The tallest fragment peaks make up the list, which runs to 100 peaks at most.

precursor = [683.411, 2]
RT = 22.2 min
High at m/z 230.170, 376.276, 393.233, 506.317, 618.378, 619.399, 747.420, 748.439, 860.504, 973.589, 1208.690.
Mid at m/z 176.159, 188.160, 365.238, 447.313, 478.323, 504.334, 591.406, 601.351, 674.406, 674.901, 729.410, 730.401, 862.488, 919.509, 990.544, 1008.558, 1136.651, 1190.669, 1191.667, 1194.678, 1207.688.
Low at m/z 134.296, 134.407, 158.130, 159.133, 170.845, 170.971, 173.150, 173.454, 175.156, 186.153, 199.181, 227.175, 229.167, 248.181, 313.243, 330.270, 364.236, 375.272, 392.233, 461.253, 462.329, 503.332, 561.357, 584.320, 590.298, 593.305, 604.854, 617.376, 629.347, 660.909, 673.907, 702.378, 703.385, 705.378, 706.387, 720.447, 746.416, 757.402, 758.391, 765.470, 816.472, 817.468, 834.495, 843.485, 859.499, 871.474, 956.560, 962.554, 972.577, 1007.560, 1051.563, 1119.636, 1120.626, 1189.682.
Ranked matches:
1. [TMT6plex]-YLIENGAK[TMT6plex], firm, 99%
Mods: a TMT 6/10/11-plex tag on the N-terminus and a TMT 6/10/11-plex tag on K8
Molecular formula: C57[13C]8H106N12[15N]2O17
Calculated mass: 1364.8069 Da
Bond coverage: 7 of 7
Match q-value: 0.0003
Protein match: Phosphoglycerate kinase 1, chloroplastic (PGK1, Q9LD57)
Location: 126-133
Species: Arabidopsis thaliana
Order not fixed by the main ion series: none
Peak identities: y_1 376.276, y_2 447.313, y_3 504.334, y_4 618.378, y_5 747.420, y_6 860.504, y_7 973.589, b_1 393.233, b_2 506.317, b_3 619.399, b_4 748.439, b_5 862.488, b_6 919.509, b_7 990.544, y_4-NH3 601.351, y_5-H2O 729.410, y_6-NH3 843.485, y_7-NH3 956.560, a_1 365.238, a_2 478.323, a_3 591.406, a_4 720.447, a_5 834.495, a_7 962.554, prec-H2O++ 674.406, prec-NH3++ 674.901, int(LI-CO) 199.181, int(LI) 227.175, intact tag 230.170

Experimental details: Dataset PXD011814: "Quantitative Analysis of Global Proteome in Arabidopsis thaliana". The sample was sourced from Arabidopsis thaliana. The sample: material: seedling. enzyme=trypsin. Fragmentation: HCD; instrument: Q Exactive.